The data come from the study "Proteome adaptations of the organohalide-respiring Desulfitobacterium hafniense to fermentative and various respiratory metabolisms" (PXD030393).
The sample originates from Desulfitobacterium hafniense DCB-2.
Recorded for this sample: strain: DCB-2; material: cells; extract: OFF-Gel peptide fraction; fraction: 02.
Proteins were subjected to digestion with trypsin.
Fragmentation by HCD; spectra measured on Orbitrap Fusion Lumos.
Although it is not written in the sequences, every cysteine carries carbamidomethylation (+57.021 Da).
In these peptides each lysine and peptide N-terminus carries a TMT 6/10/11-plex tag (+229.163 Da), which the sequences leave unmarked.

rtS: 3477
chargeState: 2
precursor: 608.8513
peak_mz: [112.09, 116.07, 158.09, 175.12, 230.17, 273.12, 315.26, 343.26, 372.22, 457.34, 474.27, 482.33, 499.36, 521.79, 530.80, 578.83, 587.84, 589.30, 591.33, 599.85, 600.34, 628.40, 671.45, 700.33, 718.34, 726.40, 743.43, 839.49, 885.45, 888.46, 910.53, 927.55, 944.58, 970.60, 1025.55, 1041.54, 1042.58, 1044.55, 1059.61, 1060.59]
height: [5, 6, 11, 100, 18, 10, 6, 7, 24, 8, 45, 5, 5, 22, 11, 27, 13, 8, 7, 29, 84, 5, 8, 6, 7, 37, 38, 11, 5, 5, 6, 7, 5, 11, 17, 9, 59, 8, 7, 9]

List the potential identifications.
IREDLADR (near certain)

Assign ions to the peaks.
175.12 -> y1 | 474.27 -> y4 | 589.30 -> y5 | 718.34 -> y6 | 343.26 -> b1 | 499.36 -> b2 | 628.40 -> b3 | 743.43 -> b4 | 372.22 -> b4++ | 927.55 -> b6 | 1042.58 -> b7 | 521.79 -> b7++ | 158.09 -> y1-NH3 | 273.12 -> y2-NH3 | 700.33 -> y6-H2O | 482.33 -> b2-NH3 | 726.40 -> b4-NH3 | 839.49 -> b5-NH3 | 910.53 -> b6-NH3 | 1025.55 -> b7-NH3 | 315.26 -> a1 | 599.85 -> parent-H2O++ | 600.34 -> parent-NH3++ | 112.09 -> imm. R-NH3 | 230.17 -> intact tag

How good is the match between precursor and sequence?
From the calculated m/z, 608.8460, an error of +8.7 ppm follows.

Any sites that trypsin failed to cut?
1 left uncut: after R2.